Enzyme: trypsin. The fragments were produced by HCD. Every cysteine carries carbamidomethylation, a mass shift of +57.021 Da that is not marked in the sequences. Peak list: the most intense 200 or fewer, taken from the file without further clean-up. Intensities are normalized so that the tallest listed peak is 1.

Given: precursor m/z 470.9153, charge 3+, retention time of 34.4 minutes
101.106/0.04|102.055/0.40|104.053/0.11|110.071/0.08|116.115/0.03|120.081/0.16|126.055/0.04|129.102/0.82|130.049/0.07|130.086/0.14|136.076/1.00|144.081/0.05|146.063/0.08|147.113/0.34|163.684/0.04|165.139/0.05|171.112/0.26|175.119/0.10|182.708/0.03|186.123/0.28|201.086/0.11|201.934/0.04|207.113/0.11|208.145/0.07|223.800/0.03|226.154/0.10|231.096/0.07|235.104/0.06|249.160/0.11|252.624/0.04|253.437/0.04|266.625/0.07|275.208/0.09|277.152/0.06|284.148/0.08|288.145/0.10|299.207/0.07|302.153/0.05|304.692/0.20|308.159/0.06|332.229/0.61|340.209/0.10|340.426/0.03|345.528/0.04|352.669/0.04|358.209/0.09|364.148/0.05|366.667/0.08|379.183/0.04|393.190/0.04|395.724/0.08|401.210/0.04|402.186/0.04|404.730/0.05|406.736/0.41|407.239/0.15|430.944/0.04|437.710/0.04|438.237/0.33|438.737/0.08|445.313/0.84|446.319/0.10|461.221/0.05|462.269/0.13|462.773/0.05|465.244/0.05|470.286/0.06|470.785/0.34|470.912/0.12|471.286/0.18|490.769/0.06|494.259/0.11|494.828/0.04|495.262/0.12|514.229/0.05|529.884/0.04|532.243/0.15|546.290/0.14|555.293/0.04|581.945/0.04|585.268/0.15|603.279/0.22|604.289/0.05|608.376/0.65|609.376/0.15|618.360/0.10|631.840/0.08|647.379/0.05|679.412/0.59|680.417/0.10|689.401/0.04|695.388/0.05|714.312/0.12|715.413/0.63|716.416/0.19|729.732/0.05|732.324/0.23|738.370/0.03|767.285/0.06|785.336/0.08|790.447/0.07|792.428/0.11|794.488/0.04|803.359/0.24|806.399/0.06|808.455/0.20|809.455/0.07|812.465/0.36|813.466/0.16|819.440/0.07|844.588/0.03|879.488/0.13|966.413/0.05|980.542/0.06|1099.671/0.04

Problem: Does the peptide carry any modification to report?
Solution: Yep: acetylation on the N-terminus.

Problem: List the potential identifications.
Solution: [Acetyl]-MKETAEAYLGKK (0.99)

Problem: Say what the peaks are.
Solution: [(147.113, "y1"), (275.208, "y2"), (332.229, "y3"), (445.313, "y4"), (608.376, "y5"), (304.692, "y5^2"), (679.412, "y6"), (340.209, "y6^2"), (808.455, "y7"), (404.730, "y7^2"), (879.488, "y8"), (980.542, "y9"), (490.769, "y9^2"), (555.293, "y10^2"), (302.153, "b2"), (532.243, "b4"), (266.625, "b4^2"), (603.279, "b5"), (732.324, "b6"), (366.667, "b6^2"), (803.359, "b7"), (402.186, "b7^2"), (129.102, "y1-H2O"), (130.086, "y1-NH3"), (790.447, "y7-H2O"), (395.724, "y7-H2O^2"), (546.290, "y10-H2O^2"), (514.229, "b4-H2O"), (585.268, "b5-H2O"), (714.312, "b6-H2O"), (146.063, "a1"), (470.912, "precursor^3"), (171.112, "int(LG)"), (186.123, "int(GK)"), (201.086, "int(AE)"), (231.096, "int(ET)"), (249.160, "int(YL-CO)"), (277.152, "int(YL)"), (299.207, "int(LGK)"), (364.148, "int(EAY)"), (462.269, "int(YLGK)"), (101.106, "Imm-K"), (102.055, "Imm-E"), (104.053, "Imm-M"), (136.076, "Imm-Y"), (446.319, "y4+i"), (604.289, "b5+i"), (609.376, "y5+i"), (680.417, "y6+i"), (809.455, "y7+i")]

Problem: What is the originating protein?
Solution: Endoplasmic reticulum chaperone BiP (HSPA5, P11021), residues 153 to 164.

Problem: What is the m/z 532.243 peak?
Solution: Identity of m/z 532.243: b4 - the first 4 residues (MKET), charge 1+.

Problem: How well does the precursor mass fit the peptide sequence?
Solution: Theoretical m/z 470.9148; mass error +1.1 ppm.